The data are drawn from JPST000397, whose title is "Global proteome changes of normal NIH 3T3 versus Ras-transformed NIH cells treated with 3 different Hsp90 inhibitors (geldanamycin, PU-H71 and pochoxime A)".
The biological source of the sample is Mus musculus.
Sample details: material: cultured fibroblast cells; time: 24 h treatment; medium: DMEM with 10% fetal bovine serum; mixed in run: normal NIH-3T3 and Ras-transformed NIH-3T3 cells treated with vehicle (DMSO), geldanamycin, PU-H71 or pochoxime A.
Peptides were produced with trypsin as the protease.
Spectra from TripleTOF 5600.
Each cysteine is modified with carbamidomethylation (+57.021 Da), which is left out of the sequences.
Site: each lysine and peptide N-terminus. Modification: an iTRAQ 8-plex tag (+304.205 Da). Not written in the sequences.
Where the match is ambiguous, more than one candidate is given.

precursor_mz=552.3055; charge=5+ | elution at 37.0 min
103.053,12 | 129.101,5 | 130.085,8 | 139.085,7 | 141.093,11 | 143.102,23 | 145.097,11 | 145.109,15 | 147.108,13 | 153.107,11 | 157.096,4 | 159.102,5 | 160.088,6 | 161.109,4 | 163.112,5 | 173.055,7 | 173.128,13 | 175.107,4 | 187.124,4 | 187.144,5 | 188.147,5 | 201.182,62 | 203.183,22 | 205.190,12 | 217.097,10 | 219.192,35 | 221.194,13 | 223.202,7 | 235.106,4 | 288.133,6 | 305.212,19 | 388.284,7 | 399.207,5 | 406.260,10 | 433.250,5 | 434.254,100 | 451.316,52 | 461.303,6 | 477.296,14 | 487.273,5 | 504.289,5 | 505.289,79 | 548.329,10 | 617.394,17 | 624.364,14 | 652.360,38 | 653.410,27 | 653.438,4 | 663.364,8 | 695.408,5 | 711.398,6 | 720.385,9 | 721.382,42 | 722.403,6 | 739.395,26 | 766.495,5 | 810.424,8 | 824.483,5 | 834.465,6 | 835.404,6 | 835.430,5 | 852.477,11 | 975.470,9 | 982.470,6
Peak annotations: 434.254: b1, 505.289: b2, 451.316: y1, 721.382: b4-H2O, 652.360: b3, 653.410: y3, 739.395: b4, 305.212: cleaved tag, 477.296: a2, 624.364: a3, 852.477: b5, 406.260: a1, 548.329: int(DK), 217.097: int(FS-H2O), 720.385: int(DKDG), 663.364: int(DKD), 810.424: int(FDKD), 173.055: int(DG), 834.465: b5-H2O, 711.398: a4, 487.273: b2-H2O, 824.483: a5, 766.495: y4, 235.106: int(FS)
Suggested sequence: EAFSLFDKDGDGTITTK
Assignment confidence: 0.99
Monoisotopic mass: 2756.5001 Da
Explained intensity: 55%
Bond coverage: 8 of 16
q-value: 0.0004